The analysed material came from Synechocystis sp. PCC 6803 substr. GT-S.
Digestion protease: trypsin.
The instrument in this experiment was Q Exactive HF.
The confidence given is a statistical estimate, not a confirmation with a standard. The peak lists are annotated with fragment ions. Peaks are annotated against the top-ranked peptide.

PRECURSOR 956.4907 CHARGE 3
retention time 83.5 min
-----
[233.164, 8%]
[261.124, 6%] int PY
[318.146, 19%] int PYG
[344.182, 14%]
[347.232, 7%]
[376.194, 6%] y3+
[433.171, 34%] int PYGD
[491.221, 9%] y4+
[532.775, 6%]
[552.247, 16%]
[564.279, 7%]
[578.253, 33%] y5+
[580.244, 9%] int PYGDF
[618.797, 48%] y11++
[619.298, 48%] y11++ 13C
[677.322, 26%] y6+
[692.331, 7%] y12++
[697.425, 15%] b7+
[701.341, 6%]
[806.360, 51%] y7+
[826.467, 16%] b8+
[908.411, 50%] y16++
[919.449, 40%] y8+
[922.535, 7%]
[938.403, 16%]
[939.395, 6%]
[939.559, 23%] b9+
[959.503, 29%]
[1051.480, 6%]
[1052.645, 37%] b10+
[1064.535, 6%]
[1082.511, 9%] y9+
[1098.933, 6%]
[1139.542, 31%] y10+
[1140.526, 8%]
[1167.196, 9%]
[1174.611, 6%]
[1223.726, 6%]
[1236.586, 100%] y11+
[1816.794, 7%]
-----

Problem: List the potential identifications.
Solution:
1) VGSIIQVELLPYGDFPGYIEVSDNSR [99%]

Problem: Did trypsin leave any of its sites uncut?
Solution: Zero missed sites.

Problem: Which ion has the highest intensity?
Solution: The ion at m/z 1236.586 is y11+, corresponding to the last 11 residues (PGYIEVSDNSR), charge 1+.

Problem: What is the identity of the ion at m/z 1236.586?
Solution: The ion y11+ accounts for m/z 1236.586: the last 11 residues (PGYIEVSDNSR), charge 1+.